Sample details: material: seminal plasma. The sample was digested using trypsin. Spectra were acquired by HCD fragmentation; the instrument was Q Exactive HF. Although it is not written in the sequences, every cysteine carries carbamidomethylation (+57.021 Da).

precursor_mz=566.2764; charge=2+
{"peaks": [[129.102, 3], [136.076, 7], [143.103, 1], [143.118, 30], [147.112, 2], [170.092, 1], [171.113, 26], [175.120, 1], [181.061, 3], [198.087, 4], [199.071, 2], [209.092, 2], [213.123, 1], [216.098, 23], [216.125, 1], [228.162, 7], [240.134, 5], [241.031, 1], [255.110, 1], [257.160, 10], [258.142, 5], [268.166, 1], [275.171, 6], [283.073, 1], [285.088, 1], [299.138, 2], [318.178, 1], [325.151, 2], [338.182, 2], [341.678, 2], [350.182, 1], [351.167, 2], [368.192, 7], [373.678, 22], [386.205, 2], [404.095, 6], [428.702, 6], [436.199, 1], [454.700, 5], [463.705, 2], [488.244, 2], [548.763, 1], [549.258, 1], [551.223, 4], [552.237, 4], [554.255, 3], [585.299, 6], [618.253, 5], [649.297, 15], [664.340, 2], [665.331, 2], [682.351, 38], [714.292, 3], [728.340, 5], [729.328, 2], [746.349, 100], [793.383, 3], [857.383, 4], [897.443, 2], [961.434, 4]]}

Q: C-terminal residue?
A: K, that is, lysine.

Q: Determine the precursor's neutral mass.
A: 1130.538 Da, the result of (m/z minus 1.00728) times 2.

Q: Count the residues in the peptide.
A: The peptide has 11 residues.

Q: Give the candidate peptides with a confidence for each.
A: GLSQPPSM(+15.99)GNK
Probability correct: 98%

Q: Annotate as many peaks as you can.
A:
147.112 → y1
318.178 → y3
552.237 → y5
649.297 → y6
325.151 → y6++
746.349 → y7
373.678 → y7++
961.434 → y9
171.113 → b2
258.142 → b3
386.205 → b4
129.102 → y1-H2O
488.244 → y5-CH4SO
585.299 → y6-CH4SO
682.351 → y7-CH4SO
728.340 → y7-H2O
729.328 → y7-NH3
341.678 → y7-CH4SO++
857.383 → y8-NH3
428.702 → y8-H2O++
897.443 → y9-CH4SO
240.134 → b3-H2O
368.192 → b4-H2O
143.118 → a2
198.087 → internal-SQ-H2O
216.098 → internal-SQ

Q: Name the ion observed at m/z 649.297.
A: m/z 649.297 = y6; the last 6 residues (PSMGNK), charge 1+.

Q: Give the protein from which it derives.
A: Kazal-like domain-containing protein (LOC106781590, A0A3Q2I1A3), residues 104 to 114.

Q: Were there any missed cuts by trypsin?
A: Count: 0.